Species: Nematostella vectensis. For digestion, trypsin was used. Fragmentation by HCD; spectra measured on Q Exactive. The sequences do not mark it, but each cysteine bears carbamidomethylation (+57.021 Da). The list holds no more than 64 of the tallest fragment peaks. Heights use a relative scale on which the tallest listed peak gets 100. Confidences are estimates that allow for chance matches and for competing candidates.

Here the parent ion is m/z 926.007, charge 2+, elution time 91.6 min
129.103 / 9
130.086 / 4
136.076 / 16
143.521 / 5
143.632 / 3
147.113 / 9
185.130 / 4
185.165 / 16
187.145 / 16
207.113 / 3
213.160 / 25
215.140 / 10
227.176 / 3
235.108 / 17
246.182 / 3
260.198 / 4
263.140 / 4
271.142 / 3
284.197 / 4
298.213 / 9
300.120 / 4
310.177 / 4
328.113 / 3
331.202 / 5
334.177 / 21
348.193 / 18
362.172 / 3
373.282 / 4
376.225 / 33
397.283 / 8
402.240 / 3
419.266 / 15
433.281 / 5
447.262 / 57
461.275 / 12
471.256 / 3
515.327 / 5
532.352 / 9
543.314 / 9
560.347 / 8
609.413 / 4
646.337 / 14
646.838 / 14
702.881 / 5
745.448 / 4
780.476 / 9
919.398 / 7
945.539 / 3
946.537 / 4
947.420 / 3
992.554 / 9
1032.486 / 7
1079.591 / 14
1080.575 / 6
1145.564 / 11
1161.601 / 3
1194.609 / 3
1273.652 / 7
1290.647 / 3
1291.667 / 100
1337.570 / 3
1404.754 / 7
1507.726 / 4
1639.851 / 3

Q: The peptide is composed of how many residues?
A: The peptide has 17 residues.

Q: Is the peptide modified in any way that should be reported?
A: None to report.

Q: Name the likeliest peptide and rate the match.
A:
1) IVYALPDSPDGNHVLLK | 0.99

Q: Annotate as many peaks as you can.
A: y1 +K at 147.113, y2 +L at 260.198, y3 +L at 373.282, y5 +HV at 609.413, y7 +GN at 780.476, y9 +PD at 992.554, y10 +S at 1079.591, y11 +D at 1194.609, y12 +P at 1291.667, y12 2+ at 646.337, y13 +L at 1404.754, y13 2+ at 702.881, b2 +IV at 213.160, b3 +Y at 376.225, b4 +A at 447.262, b5 +L at 560.347, y1-H2O at 129.103, y1-NH3 at 130.086, y12-H2O at 1273.652, a2 at 185.165, a4 at 419.266, a5 at 532.352, internal AL at 185.130, internal YA-CO at 207.113, internal LL at 227.176, internal YA at 235.108, internal VY at 263.140, internal PDS at 300.120, internal VYA at 334.177, internal YAL at 348.193, Y immonium at 136.076, y12 2+ 13C at 646.838

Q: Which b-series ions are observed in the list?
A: b2, b3, b4 and b5.